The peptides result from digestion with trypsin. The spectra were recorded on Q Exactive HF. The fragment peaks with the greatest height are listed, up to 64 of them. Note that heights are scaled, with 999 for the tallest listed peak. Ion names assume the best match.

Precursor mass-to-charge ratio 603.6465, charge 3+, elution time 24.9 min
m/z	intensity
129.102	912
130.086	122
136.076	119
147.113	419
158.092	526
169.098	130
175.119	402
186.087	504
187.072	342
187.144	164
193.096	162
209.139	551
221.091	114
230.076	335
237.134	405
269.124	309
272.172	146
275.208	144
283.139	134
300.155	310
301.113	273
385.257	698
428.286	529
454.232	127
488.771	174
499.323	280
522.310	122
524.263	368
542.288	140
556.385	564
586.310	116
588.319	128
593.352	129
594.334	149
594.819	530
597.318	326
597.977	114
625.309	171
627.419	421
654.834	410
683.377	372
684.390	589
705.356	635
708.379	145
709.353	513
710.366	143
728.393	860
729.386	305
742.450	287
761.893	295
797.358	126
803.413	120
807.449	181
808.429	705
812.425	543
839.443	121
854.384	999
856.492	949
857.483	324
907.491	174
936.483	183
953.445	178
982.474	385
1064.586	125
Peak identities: 854.384: b9, 856.492: y8, 129.102: y1-18, 556.385: y5, 209.139: a2, 627.419: y6, 147.113: y1, 237.134: b2, 524.263: b5, 230.076: int GDG, 597.318: a6, 742.450: y7, 301.113: int NDA, 953.445: b10, 625.309: b6, 275.208: y2, 797.358: b8, 130.086: y1-17, 597.977: prec-17(3+)
Proposed peptides:
  HVVGMTGDGVNDAPALKK, 0.99
Modifications: none | Calculated monoisotopic mass: 1807.9251 Da | Mass error: -4.1 ppm | Share of listed intensity explained: 36% | Backbone bonds with an ion: 11 of 17 | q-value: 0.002 | Precursor neutral mass: 1807.918 Da